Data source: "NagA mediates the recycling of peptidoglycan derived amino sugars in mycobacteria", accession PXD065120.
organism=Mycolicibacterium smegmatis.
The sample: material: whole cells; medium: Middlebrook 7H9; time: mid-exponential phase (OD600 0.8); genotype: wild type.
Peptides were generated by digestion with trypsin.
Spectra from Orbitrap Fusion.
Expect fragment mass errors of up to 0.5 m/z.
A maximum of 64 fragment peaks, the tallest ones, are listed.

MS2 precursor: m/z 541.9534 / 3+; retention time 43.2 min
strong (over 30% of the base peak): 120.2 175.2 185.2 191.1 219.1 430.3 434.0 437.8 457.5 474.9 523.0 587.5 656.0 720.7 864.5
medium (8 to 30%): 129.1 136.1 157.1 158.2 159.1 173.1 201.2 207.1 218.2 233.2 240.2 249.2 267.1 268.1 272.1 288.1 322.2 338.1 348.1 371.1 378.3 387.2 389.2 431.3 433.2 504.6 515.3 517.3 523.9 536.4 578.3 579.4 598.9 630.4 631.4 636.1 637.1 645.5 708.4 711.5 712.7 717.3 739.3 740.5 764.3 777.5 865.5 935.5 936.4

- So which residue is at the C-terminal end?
  Arginine, i.e. R.

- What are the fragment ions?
  157.1: a2 or y1-H2O
175.2: y1
185.2: b2
433.2: b8 2+ or b4-H2O
437.8: y11 3+
457.5: y8 2+
515.3: y4
523.0: y9 2+
587.5: y10 2+
656.0: y11 2+
720.7: y12 2+

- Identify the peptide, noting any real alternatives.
  LAEHEMPGLMALRR
Assignment confidence: very high, 99%
Alternative assignments: none close

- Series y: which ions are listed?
  y1, y4, y8, y9, y10, y11 and y12.

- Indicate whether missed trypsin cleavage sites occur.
  The chain stayed uncut after R13, which makes 1.

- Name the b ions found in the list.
  b2.